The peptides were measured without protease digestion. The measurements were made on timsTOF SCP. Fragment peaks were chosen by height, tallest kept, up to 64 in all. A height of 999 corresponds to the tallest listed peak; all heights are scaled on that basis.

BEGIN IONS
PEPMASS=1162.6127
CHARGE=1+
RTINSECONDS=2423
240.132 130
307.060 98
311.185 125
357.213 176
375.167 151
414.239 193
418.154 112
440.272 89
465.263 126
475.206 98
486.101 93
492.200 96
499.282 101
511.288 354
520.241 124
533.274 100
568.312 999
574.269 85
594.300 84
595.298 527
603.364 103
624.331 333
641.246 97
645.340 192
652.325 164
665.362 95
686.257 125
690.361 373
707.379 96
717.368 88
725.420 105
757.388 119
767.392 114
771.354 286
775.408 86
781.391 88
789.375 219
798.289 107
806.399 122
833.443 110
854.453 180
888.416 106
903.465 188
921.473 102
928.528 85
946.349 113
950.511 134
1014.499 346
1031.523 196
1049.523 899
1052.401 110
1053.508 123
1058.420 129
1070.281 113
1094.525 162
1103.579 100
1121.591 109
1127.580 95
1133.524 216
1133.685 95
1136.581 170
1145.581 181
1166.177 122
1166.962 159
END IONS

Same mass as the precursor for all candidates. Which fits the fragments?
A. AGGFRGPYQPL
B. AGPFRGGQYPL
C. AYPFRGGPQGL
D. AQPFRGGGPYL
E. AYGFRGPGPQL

Pick E, AYGFRGPGPQL. How many b and y ions does each candidate match? 3 for A, 1 for B, 3 for C, 1 for D and 10 for E.

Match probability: 99%
Assigned peaks:
m/z 568.312: y6
m/z 595.298: b5
m/z 511.288: y5
m/z 1014.499: b10-NH3
m/z 624.331: a6
m/z 789.375: b8-NH3
m/z 1031.523: b10
m/z 414.239: y4
m/z 903.465: b9
m/z 1145.581: precursor-NH3
m/z 854.453: y8-NH3
m/z 357.213: y3
m/z 652.325: b6
m/z 311.185: internal-RGP
m/z 806.399: b8
m/z 707.379: y7-NH3
m/z 928.528: y9